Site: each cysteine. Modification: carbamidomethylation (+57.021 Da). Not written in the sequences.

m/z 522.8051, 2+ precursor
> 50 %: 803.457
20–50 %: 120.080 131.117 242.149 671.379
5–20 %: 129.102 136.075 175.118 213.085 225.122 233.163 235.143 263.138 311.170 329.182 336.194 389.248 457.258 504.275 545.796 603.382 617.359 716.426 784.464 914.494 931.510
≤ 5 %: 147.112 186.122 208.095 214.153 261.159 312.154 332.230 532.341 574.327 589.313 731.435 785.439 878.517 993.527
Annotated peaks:
175.118	y1 +R
389.248	y3 +TL
504.275	y4 +D
617.359	y5 +I
716.426	y6 +V
803.457	y7 +S
931.510	y8 +Q
242.149	b2 +LQ
329.182	b3 +S
914.494	y8-17
457.258	y8-18^2
225.122	b2-17
311.170	b3-18
312.154	b3-17
214.153	a2
Leading candidate: LQSVIDTLR, 0.99
Modifications: none | Error: -1.8 ppm | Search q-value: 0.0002 | From protein: HoloCentric chromosome binding Protein (hcp-1, O76447) | Organism: Caenorhabditis elegans | Measured neutral mass: 1043.596 Da | Order taken from the database: T7-L8

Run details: Organism(s): Caenorhabditis elegans. Sample details: material: embryos; treatment: heat stress (26 °C); extract: GFP-Trap immunoprecipitation. Digestion enzyme: trypsin. Fragmentation: HCD; instrument: Orbitrap Exploris 480.